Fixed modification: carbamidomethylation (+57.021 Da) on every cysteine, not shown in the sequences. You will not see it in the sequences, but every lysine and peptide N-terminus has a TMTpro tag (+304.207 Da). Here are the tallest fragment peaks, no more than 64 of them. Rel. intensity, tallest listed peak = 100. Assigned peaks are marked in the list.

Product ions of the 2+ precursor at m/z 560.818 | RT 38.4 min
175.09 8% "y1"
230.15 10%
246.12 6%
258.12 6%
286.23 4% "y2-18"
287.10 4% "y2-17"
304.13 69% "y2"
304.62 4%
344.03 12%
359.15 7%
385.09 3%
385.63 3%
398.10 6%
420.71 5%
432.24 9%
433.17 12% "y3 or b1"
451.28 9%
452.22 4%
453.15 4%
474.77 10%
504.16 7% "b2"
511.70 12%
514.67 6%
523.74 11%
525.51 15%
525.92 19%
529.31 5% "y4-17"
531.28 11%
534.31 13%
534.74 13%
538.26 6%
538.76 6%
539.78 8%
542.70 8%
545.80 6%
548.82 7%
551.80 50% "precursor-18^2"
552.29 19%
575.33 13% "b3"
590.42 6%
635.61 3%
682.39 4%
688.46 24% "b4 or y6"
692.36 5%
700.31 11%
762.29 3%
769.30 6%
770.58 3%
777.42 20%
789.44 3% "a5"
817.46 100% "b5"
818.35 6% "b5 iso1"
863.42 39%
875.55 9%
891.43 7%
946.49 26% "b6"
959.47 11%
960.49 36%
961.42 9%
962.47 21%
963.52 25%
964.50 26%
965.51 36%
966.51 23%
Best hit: QAALEER (confidence 98%)
Chemical formula: C41[13C]7H82N12[15N]2O16
Calculated mass: 1119.6209 Da
Matched intensity: 37%
Bond coverage: 4 of 6
Precursor neutral mass: 1119.621 Da
Residues whose order the peaks leave open: Q1-A2, L4-E5

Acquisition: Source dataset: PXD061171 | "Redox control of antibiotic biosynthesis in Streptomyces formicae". The material is from Streptomyces formicae. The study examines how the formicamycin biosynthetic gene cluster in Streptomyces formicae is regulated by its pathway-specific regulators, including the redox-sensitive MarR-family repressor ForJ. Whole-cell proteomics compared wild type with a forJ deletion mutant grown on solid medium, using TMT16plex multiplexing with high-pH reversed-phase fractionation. Recorded for this sample: material: whole-cell biomass; medium: SFM agar; time: 5 days growth. Digested with trypsin. Which instrument and fragmentation? Orbitrap Eclipse and CID. Fragment m/z values are accurate only to about 0.5.